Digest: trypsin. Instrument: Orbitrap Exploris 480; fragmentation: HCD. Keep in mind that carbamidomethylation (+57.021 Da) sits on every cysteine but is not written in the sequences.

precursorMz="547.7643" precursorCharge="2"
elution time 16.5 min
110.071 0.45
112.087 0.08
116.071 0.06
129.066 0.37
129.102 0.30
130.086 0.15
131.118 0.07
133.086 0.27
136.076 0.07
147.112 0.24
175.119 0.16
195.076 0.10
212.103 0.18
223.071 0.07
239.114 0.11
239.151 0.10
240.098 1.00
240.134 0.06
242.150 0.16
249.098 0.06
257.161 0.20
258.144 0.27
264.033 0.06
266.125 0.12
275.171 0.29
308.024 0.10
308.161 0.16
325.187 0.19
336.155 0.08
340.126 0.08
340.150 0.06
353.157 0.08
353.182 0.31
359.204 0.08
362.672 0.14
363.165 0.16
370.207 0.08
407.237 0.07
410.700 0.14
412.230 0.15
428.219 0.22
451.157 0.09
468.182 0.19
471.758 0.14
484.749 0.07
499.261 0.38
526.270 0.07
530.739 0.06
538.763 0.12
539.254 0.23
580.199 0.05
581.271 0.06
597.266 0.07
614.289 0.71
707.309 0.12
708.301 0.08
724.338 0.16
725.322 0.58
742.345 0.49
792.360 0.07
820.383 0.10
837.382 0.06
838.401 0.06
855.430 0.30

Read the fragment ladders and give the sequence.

The precursor ion (m/z 547.7643, charge 2+) has a neutral mass of 1093.514 Da.

y series | from C-terminus | start H2O + H+ (19.018):
y1 147.112: +128.094 = K
y2 275.171: +128.059 = Q
y3 412.230: +137.059 = H
y4 499.261: +87.031 = S
y5 614.289: +115.028 = D
y6 742.345: +128.056 = Q
y7 855.430: +113.085 = L/I
Whole peptide (MH+) minus the last y ion: 239.09 = a stretch of undetermined residues

With a proton (1.007) as the starting point, the b ladder from the N-terminus reads:
b 240.098: +239.091 = a stretch of undetermined residues
b 353.182: +113.084 = L/I

Combined: (239.091 Da)LQDSHQK. These steps give only the mass of each gap. L = Leu or Ile.

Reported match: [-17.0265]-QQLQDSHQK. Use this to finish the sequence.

239.091: [-17.0265]-QQ, 239.091 by calculation
The whole peptide comes to 1093.515 Da, against 1093.514 measured.

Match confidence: 99%
Fragment assignments: 110.07 [immonium H]; 129.10 [y1-H2O]; 130.09 [y1-NH3]; 147.11 [y1]; 212.10 [a2]; 223.07 [b2-NH3]; 240.10 [b2]; 242.15 [internal QL]; 257.16 [y2-H2O]; 258.14 [y2-NH3]; 266.13 [internal HQ]; 275.17 [y2]; 325.19 [a3]; 336.16 [b3-NH3]; 340.13 [internal DSH]; 353.16 [internal SHQ]; 353.18 [b3]; 362.67 [y6-H2O²⁺]; 363.17 [y6-NH3²⁺]; 370.21 [internal QLQ]; 412.23 [y3]; 428.22 [y7²⁺]; 468.18 [internal QDSH]; 499.26 [y4]; 538.76 [precursor-H2O²⁺]; 539.25 [precursor-NH3²⁺]; 597.27 [y5-NH3]; 614.29 [y5]; 724.34 [y6-H2O]; 725.32 [y6-NH3]; 742.35 [y6]; 838.40 [y7-NH3]; 855.43 [y7]